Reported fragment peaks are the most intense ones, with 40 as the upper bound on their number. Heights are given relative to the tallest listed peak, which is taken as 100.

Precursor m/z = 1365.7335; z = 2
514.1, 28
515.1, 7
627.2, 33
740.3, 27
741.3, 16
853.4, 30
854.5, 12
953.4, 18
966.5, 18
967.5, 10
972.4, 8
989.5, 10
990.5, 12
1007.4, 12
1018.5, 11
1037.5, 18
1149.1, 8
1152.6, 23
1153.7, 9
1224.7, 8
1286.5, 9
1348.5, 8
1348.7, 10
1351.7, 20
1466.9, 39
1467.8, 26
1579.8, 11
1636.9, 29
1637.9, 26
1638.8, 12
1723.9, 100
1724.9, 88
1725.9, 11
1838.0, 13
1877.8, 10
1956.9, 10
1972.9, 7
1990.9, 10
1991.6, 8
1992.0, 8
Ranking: {"ASYLFNPTISGIDQADALLIIGANPR": "highly likely, 90%"}
Molecular formula: C123H196N32O38; Error: +5.0 ppm; Bond coverage: 15 of 25; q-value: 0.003; Order taken from the database: A1-S2, Y3-L4, F5-N6, P7-I9, Q14-A15, G22-R26
Ions assigned: 514.1 y5; 627.2 y6 +I; 740.3 y7 +I; 853.4 y8 +L; 966.5 y9 +L; 1037.5 y10 +A; 1152.6 y11 +D; 1351.7 y13 +QA; 1466.9 y14 +D; 1579.8 y15 +I; 1636.9 y16 +G; 1723.9 y17 +S; 1018.5 y20 2+ +PTI; 1149.1 y22 2+ +FN; 1286.5 y24 2+ +YL; 1007.4 b9; 1877.8 b18; 1990.9 b19 +L; 989.5 b9-H2O; 990.5 b9-NH3; 1972.9 b19-H2O; 515.1 y5 iso1; 741.3 y7 iso1; 854.5 y8 iso1; 967.5 y9 iso1; 1153.7 y11 iso1; 1467.8 y14 iso1; 1637.9 y16 iso1; 1724.9 y17 iso1

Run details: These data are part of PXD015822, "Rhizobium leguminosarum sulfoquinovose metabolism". The sample analysed here came from Rhizobium cf. leguminosarum. Sample conditions: material: whole cell lysate; treatment: sulfoquinovose. The proteins underwent trypsin digestion. The peptide ions were fragmented by CID; the mass spectrometer was LTQ Orbitrap Elite. Low-resolution MS/MS; allow 0.5 m/z on fragment masses.